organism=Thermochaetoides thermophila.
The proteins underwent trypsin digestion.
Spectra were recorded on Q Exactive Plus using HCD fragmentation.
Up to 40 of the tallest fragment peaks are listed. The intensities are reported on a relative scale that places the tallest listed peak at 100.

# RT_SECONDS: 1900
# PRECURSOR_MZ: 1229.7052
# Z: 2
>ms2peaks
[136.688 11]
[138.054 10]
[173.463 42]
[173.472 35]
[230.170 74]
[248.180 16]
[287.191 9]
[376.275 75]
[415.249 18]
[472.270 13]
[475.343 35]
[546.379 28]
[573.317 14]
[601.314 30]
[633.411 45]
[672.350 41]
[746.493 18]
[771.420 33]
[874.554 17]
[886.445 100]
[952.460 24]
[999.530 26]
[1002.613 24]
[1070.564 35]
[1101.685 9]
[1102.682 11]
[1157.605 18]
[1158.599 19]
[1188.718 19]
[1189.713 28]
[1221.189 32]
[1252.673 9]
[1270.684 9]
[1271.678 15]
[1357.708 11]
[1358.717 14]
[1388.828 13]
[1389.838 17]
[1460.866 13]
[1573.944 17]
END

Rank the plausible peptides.
[+229.1629]-GQGEAVDLASLSVQQLSAVK[+229.1629]
Match confidence: 90%
Alternatives: none

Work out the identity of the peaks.
230.170: tag ion, 287.191: b(1)+, 376.275: y(1)+, 415.249: b(2)+, 472.270: b(3)+, 475.343: y(2)+, 546.379: y(3)+, 573.317: a(4)+, 601.314: b(4)+, 633.411: y(4)+, 672.350: b(5)+, 746.493: y(5)+, 771.420: b(6)+, 874.554: y(6)+, 886.445: b(7)+, 999.530: b(8)+, 1002.613: y(7)+, 1070.564: b(9)+, 1101.685: y(8)+, 1102.682: y(8)+ M+1, 1157.605: b(10)+, 1158.599: b(10)+ M+1, 1188.718: y(9)+, 1189.713: y(9)+ M+1, 1221.189: precursor-NH3++, 1252.673: b(11)-H2O+, 1270.684: b(11)+, 1357.708: b(12)+, 1358.717: b(12)+ M+1, 1388.828: y(11)+, 1389.838: y(11)+ M+1